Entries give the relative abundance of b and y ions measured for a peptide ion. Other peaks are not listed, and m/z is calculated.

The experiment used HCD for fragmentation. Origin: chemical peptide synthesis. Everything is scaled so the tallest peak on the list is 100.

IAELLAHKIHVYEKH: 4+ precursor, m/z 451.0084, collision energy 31
156.08 <100%> <y(1)>
185.13 <13%> <b(2)>
284.17 <6%> <y(2)>
314.17 <21%> <b(3)>
397.55 <2%> <y(9)^3>
406.71 <4%> <y(6)^2>
413.21 <4%> <y(3)>
427.26 <4%> <b(4)>
458.93 <6%> <y(11)^3>
496.62 <15%> <y(12)^3>
527.30 <7%> <y(8)^2>
539.64 <10%> <y(13)^3>
563.31 <37%> <y(14)^3>
576.28 <10%> <y(4)>
595.83 <18%> <y(9)^2>
631.34 <30%> <y(10)^2>
675.35 <6%> <y(5)>
687.89 <21%> <y(11)^2>
744.43 <14%> <y(12)^2>
808.95 <2%> <y(13)^2>
812.40 <5%> <y(6)>
876.53 <1%> <b(8)>
925.49 <3%> <y(7)>
1053.58 <3%> <y(8)>

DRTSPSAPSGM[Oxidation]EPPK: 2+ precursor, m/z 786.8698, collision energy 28
147.11 <4%> <y(1)>
244.17 <11%> <y(2)>
272.14 <4%> <b(2)>
341.22 <100%> <y(3)>
460.22 <7%> <b(4)>
470.26 <5%> <y(4)>
557.27 <4%> <b(5)>
616.76 <2%> <b(12)^2>
644.30 <4%> <b(6)>
651.31 <2%> <y(13)^2>
665.29 <3%> <b(13)^2>
674.32 <2%> <y(6)>
713.82 <3%> <b(14)^2>
715.34 <32%> <b(7)>
729.36 <45%> <y(14)^2>
761.35 <2%> <y(7)>
858.40 <17%> <y(8)>
899.42 <5%> <b(9)>
956.44 <5%> <b(10)>
1103.48 <7%> <b(11)>
1113.52 <8%> <y(11)>
1200.56 <2%> <y(12)>
1232.52 <66%> <b(12)>
1301.60 <3%> <y(13)>

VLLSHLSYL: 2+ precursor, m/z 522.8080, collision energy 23
132.10 <30%> <y(1)>
213.16 <49%> <b(2)>
295.17 <9%> <y(2)>
326.24 <4%> <b(3)>
375.73 <3%> <b(7)^2>
416.73 <3%> <y(7)^2>
473.27 <4%> <y(8)^2>
632.34 <4%> <y(5)>
663.42 <6%> <b(6)>
719.37 <16%> <y(6)>
750.45 <28%> <b(7)>
832.46 <100%> <y(7)>
913.51 <28%> <b(8)>
945.54 <20%> <y(8)>

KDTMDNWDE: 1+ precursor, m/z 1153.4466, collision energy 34
244.13 <31%> <b(2)>
263.09 <3%> <y(2)>
345.18 <16%> <b(3)>
449.17 <5%> <y(3)>
476.22 <17%> <b(4)>
591.24 <100%> <b(5)>
705.29 <25%> <b(6)>
891.37 <17%> <b(7)>
1006.39 <26%> <b(8)>

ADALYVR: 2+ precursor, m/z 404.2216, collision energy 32
175.12 <60%> <y(1)>
187.07 <55%> <b(2)>
258.11 <24%> <b(3)>
274.19 <19%> <y(2)>
437.25 <100%> <y(3)>
550.33 <53%> <y(4)>
621.37 <89%> <y(5)>
736.40 <35%> <y(6)>

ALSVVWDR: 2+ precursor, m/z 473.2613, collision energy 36
175.12 <50%> <y(1)>
185.13 <28%> <b(2)>
272.16 <10%> <b(3)>
288.15 <1%> <y(4)^2>
290.15 <7%> <y(2)>
476.23 <34%> <y(3)>
575.29 <62%> <y(4)>
674.36 <22%> <y(5)>
761.39 <100%> <y(6)>
874.48 <2%> <y(7)>

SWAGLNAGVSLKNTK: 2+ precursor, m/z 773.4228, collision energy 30
147.11 <11%> <y(1)>
248.16 <11%> <y(2)>
274.12 <100%> <b(2)>
345.16 <18%> <b(3)>
362.20 <25%> <y(3)>
402.18 <43%> <b(4)>
490.30 <21%> <y(4)>
515.26 <14%> <b(5)>
516.30 <11%> <y(10)^2>
572.84 <11%> <y(11)^2>
601.35 <39%> <y(12)^2>
603.38 <14%> <y(5)>
629.30 <4%> <b(6)>
636.87 <93%> <y(13)^2>
690.41 <46%> <y(6)>
700.34 <14%> <b(7)>
729.91 <14%> <y(14)^2>
789.48 <14%> <y(7)>
846.50 <75%> <y(8)>
856.43 <7%> <b(9)>
917.54 <54%> <y(9)>
1031.58 <96%> <y(10)>
1144.67 <18%> <y(11)>
1201.69 <61%> <y(12)>
1272.73 <57%> <y(13)>
1298.69 <4%> <b(13)>

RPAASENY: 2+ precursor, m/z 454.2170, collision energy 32
182.08 <48%> <y(1)>
254.16 <9%> <b(2)>
296.12 <7%> <y(2)>
325.20 <16%> <b(3)>
396.24 <54%> <b(4)>
483.27 <54%> <b(5)>
612.31 <100%> <b(6)>
726.35 <69%> <b(7)>

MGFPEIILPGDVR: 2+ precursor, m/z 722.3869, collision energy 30
175.12 <4%> <y(1)>
189.07 <14%> <b(2)>
274.19 <46%> <y(2)>
336.14 <14%> <b(3)>
433.19 <3%> <b(4)>
446.24 <3%> <y(4)>
543.29 <100%> <y(5)>
554.82 <71%> <y(10)^2>
562.23 <6%> <b(5)>
628.36 <9%> <y(11)^2>
656.37 <61%> <y(6)>
675.32 <9%> <b(6)>
769.46 <80%> <y(7)>
788.40 <6%> <b(7)>
882.54 <44%> <y(8)>
901.49 <3%> <b(8)>
1011.58 <20%> <y(9)>
1108.64 <58%> <y(10)>
1312.73 <3%> <y(12)>

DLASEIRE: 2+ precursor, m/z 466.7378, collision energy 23
148.06 <2%> <y(1)>
229.12 <71%> <b(2)>
300.16 <23%> <b(3)>
304.16 <5%> <y(2)>
317.16 <1%> <y(5)^2>
352.68 <8%> <y(6)^2>
387.19 <4%> <b(4)>
393.21 <1%> <b(7)^2>
409.22 <2%> <y(7)^2>
417.25 <12%> <y(3)>
516.23 <1%> <b(5)>
546.29 <12%> <y(4)>
633.32 <58%> <y(5)>
704.36 <100%> <y(6)>
785.42 <1%> <b(7)>